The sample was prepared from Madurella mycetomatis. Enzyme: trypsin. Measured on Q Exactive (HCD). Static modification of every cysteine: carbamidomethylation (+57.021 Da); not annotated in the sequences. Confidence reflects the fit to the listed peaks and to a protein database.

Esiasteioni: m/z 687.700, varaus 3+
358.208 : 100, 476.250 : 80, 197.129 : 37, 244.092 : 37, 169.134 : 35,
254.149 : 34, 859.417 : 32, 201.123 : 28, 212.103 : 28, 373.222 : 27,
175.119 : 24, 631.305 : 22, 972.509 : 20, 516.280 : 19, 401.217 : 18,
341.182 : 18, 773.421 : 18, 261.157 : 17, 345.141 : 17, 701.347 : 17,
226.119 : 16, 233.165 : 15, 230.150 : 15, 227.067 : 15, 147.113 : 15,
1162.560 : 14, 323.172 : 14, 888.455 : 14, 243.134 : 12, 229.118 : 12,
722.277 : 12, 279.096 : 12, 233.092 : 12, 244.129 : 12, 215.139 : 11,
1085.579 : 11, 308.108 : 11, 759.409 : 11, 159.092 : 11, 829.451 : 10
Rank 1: DQTKLDKFLIDLDGTPNK
Conf.: 99%
PTMs: none; Monoisotopic mass: 2060.0790 Da; Matched intensity: 52%; Bonds covered: 12 of 17; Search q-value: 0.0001; From protein: Enolase (MMYC01_204193, A0A175W3F4); Neutral mass: 2060.078 Da; Order not fixed by the main ion series: D1-Q2, K4-D6, D11-L12, G14-T15
Fragment annotation: 147.113 (y1) | 201.123 (int. LD-CO) | 212.103 (int. PN) | 227.067 (b2-NH3) | 229.118 (int. LD) | 230.150 (int. TK) | 244.092 (b2) | 244.129 (y2-NH3) | 261.157 (y2) | 341.182 (y3-NH3) | 345.141 (b3) | 358.208 (y3) | 516.280 (y5) | 631.305 (y6) | 701.347 (b6) | 773.421 (b13^2) | 829.451 (b7) | 859.417 (y8) | 972.509 (y9) | 1085.579 (y10)